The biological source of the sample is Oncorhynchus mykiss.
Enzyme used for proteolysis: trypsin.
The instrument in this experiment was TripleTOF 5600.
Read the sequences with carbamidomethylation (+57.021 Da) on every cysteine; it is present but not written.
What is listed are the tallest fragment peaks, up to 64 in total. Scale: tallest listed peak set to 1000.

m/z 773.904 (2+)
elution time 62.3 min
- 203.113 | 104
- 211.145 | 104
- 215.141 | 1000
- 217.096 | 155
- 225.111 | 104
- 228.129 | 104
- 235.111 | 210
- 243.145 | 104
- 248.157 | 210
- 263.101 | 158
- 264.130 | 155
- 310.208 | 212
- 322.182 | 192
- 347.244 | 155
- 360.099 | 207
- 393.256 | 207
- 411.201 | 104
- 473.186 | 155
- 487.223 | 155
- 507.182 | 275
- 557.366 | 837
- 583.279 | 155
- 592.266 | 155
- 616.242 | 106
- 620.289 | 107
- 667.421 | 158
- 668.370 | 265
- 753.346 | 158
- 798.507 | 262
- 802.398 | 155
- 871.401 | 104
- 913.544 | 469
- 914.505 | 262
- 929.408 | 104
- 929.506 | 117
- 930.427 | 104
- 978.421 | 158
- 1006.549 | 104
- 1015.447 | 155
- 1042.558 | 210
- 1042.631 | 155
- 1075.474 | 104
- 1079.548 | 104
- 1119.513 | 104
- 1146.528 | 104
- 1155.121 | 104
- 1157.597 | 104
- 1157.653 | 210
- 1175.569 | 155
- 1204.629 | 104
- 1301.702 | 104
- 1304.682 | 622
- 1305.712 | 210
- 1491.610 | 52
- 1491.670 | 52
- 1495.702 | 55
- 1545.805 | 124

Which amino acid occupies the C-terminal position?
Residue: lysine (K).

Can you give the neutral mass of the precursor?
First m/z − 1.00728, then × 2: 1545.793 Da.

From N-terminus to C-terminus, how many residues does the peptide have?
13 residues long.

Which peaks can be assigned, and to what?
248.16 is y2 +TK | 557.37 is y5 +PLV | 798.51 is y7 +IQ | 913.54 is y8 +D | 1042.56 is y9 +E | 1157.60 is y10 +D | 1304.68 is y11 +F | 667.42 is y6-H2O | 487.22 is b4-H2O | 215.14 is a2 | 473.19 is int. DEDI

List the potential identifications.
EIFDEDIQPLVTK, probability 99%